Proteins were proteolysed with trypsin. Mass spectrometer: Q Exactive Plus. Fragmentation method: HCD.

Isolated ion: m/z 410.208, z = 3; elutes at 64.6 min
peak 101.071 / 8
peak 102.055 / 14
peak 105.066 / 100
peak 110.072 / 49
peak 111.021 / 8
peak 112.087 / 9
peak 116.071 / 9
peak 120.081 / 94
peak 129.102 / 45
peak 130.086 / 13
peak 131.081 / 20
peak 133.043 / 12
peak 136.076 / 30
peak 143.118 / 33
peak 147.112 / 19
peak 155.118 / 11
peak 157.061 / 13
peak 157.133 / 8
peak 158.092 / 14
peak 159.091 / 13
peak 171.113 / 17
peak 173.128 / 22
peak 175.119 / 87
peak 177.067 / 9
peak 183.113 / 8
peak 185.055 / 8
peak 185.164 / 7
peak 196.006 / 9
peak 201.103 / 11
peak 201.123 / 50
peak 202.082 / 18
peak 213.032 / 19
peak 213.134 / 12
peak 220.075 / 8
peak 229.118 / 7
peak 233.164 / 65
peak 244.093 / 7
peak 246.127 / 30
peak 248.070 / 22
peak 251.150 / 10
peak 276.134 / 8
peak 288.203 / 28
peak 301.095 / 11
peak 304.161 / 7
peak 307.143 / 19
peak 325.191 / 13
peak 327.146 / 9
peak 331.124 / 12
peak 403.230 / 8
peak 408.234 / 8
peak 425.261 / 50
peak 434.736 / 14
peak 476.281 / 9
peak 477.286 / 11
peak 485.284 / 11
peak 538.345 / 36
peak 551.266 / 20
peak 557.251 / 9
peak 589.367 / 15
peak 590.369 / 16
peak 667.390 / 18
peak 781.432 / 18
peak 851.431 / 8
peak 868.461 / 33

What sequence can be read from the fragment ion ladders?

Precursor m/z 410.208, charge 3+, neutral mass 1227.602 Da.

y ions in order from the C-terminus, measured from water plus a proton (19.018):
y1 175.119: +156.101 = R
y2 288.203: +113.084 = L/I
y3 425.261: +137.058 = H
y4 538.345: +113.084 = L/I
y5 667.390: +129.045 = E
y6 781.432: +114.042 = N
y7 868.461: +87.029 = S
MH+ exceeds the last y ion by 360.15, corresponding to a stretch that the mass alone does not identify

Putting the steps together: <gap 360.15>SNELHLR. This is not a full sequence. L is written for L/I.

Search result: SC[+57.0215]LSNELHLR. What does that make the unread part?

360.15 Da is SC[+57.0215]L, whose residues add up to 360.147.
Whole peptide: calculated 1227.603 Da, measured 1227.602.

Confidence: 99%
Fragment assignments:
m/z 175.119: y1
m/z 425.261: y3
m/z 110.072: H immonium
m/z 538.345: y4
m/z 868.461: y7
m/z 288.203: y2
m/z 248.070: b2
m/z 781.432: y6
m/z 667.390: y5
m/z 102.055: E immonium
m/z 434.736: y7(2+)
m/z 158.092: y1-NH3
m/z 325.191: y5-H2O(2+)
m/z 133.043: C(cam) immonium
m/z 213.134: y3(2+)
m/z 331.124: internal SNE
m/z 112.087: R-NH3 immonium
m/z 220.075: a2
m/z 408.234: y3-NH3
m/z 851.431: y7-NH3